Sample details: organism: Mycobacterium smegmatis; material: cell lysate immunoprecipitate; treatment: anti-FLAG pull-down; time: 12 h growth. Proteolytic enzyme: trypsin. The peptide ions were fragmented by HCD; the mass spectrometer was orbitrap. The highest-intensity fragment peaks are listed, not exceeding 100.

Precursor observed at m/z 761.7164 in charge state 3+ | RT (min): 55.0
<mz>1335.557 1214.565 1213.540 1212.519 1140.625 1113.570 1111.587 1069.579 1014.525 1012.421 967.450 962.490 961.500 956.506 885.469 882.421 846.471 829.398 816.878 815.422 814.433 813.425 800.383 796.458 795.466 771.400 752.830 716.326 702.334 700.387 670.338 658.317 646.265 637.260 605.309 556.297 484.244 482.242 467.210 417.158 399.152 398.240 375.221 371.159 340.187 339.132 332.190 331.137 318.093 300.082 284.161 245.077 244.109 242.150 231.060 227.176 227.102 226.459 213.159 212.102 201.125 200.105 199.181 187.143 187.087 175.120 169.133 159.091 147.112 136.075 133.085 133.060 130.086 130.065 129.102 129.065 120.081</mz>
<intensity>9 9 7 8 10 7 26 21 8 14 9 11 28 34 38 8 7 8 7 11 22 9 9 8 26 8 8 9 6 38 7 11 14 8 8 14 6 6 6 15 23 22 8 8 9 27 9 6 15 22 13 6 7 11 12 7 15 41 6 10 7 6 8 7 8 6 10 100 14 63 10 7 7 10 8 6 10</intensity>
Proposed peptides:
  DDSVIQAAVDEALAANPDIVEK [99%]
Formula: C97H159N25O38
Calculated monoisotopic mass: 2282.1278 Da
Bond coverage: 13 of 21
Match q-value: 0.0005
Measured neutral mass: 2282.127 Da
Peak labels: 129.102: y1-H2O+, 130.086: y1-NH3+, 147.112: y1+, 231.060: b2+, 242.150: internal AAV, 300.082: b3-H2O+, 318.093: b3+, 375.221: y3+, 399.152: b4-H2O+, 417.158: b4+, 658.317: b6+, 700.387: y6+, 800.383: b8+, 813.425: y16++, 814.433: y7+, 882.421: b9-NH3+, 885.469: y8+, 956.506: y9+, 1069.579: y10+, 1140.625: y11+, 1214.565: b12+